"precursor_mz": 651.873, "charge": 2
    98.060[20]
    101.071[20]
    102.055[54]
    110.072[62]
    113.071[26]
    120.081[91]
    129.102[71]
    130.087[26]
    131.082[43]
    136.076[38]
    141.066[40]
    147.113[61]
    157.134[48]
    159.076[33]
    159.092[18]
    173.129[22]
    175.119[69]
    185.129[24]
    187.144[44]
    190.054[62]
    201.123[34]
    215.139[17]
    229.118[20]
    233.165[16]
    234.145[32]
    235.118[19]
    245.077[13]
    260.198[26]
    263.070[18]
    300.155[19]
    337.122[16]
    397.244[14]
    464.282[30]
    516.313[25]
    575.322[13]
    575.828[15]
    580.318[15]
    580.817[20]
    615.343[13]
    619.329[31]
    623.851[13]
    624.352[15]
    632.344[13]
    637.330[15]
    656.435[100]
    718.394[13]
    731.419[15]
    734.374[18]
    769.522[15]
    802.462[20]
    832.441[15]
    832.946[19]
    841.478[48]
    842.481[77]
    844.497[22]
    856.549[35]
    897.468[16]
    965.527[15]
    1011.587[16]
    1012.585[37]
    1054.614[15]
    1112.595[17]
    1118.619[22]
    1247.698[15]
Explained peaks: 147.11 y1 +K, 260.20 y2 +L, 656.44 y6, 769.52 y7 +L, 856.55 y8 +S, 1118.62 y10 +DM(ox), 185.13 b2 +AL, 300.16 b3 +D, 129.10 y1-18, 130.09 y1-17, 1054.61 y10-64, 157.13 a2
ID: ALDM(ox)SLPSLVLK
Probability correct: 99%
Chemical formula: C58H103N13O18S; Explained intensity: 25%; Bonds covered: 7 of 11; Source protein: Tyrosine-protein phosphatase non-receptor type 13 (PTPN13, Q12923); Precursor neutral mass: 1301.731 Da

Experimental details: The sample under study is from Homo sapiens. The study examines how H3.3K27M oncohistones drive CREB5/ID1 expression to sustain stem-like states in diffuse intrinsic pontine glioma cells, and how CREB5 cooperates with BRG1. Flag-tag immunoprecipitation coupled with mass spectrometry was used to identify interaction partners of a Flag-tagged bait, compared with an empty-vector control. Experimental condition: material: anti-Flag immunoprecipitate from whole-cell lysate; extract: Flag affinity pull-down, SDS-PAGE gel bands. Proteolysis was carried out with trypsin. Instrument and fragmentation method: Q Exactive HF, HCD.